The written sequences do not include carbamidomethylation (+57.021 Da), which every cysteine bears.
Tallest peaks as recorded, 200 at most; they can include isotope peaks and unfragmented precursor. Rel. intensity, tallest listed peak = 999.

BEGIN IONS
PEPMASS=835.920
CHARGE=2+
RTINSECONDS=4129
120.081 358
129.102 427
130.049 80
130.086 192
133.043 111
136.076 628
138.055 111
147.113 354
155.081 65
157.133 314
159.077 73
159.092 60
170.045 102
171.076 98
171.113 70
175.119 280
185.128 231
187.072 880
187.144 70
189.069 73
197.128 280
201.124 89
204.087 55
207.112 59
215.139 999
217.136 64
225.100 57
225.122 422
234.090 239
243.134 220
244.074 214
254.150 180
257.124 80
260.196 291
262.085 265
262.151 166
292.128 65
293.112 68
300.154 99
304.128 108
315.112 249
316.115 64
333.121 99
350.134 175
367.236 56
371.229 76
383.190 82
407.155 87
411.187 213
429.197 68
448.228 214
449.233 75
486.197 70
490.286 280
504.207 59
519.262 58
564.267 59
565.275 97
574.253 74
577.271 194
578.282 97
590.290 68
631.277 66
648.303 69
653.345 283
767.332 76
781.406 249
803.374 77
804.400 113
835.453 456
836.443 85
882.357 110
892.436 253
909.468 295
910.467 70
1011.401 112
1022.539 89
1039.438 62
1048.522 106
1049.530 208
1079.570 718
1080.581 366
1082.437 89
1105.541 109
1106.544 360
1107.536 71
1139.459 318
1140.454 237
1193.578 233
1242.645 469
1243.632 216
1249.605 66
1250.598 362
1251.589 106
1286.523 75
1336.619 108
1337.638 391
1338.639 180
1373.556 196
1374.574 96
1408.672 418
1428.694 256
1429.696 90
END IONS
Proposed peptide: ELGEYGLQQYTEIK, 99%
Modifications: none
Molecular formula: C75H115N17O26
Theoretical neutral mass: 1669.8199 Da
Intensity explained: 40%
Bonds covered: 11 of 13
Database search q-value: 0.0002
Source protein: Omega-crystallin (DPMN_103498, A0A9D4K2E0)
Precursor neutral mass: 1669.825 Da
Stretches of unproven order: E1-L2, T11-E12
Labelled peaks: 215.14 a2, 1079.57 y9, 136.08 immonium Y, 1242.65 y10, 129.10 y1-H2O, 225.12 b2-H2O, 1080.58 y9 M+1, 147.11 y1, 909.47 y7, 260.20 y2, 653.35 y5, 490.29 y4, 1428.69 y12, 892.44 y7-NH3, 781.41 y6, 243.13 b2, 411.19 b4-H2O, 130.09 y1-NH3, 350.13 int GEY, 300.15 b3, 1429.70 y12 M+1, 1022.54 y8, 407.16 int GEYG, 371.23 y3-H2O, 574.25 b5-H2O, 910.47 y7 M+1, 429.20 b4, 631.28 b6-H2O

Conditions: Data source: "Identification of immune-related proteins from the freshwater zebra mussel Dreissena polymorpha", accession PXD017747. The origin of the sample is Dreissena polymorpha. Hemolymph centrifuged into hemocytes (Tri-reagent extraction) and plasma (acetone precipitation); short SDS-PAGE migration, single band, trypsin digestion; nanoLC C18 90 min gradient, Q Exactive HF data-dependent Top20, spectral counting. The peptides result from digestion with trypsin. The instrument was Q Exactive HF.